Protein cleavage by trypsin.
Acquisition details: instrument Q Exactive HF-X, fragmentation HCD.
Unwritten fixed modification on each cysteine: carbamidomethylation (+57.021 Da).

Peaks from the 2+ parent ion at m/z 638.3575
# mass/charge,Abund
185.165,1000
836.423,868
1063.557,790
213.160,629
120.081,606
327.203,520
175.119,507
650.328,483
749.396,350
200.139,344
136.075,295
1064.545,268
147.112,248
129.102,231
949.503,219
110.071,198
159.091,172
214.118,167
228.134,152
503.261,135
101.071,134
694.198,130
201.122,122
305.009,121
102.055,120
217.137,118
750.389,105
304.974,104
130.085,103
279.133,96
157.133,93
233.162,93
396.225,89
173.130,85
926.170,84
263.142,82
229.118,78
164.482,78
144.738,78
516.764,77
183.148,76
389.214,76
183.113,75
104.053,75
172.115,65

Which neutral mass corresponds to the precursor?
1274.700 Da, obtained as 2 × (m/z − 1.00728).

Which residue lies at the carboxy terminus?
Arginine, written R.

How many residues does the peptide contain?
Residues: 11.

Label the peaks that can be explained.
175.119  y1
389.214  y3
503.261  y4
650.328  y5
749.396  y6
836.423  y7
949.503  y8
1063.557  y9
213.160  b2
327.203  b3
185.165  a2
173.130  LS-CO internal
183.113  LS-H2O internal
200.139  NL-CO internal
201.122  LS internal
214.118  VN internal
228.134  NL internal
120.081  imm. F

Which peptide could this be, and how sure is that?
LVNLSVFNVDR - 99%

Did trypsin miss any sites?
None.

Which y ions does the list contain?
y1, y3, y4, y5, y6, y7, y8 and y9.